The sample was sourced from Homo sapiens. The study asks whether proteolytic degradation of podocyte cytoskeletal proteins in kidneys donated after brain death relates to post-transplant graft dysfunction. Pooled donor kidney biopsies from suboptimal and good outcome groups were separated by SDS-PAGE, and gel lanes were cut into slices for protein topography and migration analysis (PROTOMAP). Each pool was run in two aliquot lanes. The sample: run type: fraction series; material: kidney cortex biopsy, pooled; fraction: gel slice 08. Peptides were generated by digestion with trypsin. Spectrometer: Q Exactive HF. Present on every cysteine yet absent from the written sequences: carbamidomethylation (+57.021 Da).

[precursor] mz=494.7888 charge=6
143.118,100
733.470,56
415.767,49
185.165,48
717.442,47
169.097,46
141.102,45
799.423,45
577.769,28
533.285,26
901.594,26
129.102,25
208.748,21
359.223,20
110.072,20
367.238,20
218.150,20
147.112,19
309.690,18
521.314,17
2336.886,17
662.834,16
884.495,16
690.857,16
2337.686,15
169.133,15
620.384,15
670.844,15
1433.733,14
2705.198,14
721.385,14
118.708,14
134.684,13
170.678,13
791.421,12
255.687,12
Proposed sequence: LVGRPPLPVPAVGIGTVHLHQHEDILAK 0.90
Formula: C136H223N39O35
Calculated mass: 2962.6869 Da
Share of listed intensity explained: 39%
Bonds covered: 7 of 27
Neutral mass: 2962.689 Da
Peaks accounted for:
110.07 imm. H
129.10 y1-18
147.11 y1
185.17 a2
218.15 y2
367.24 b7^2
415.77 b8^2
533.29 y14^3
620.38 b6
733.47 b7
799.42 y14^2
884.50 y16^2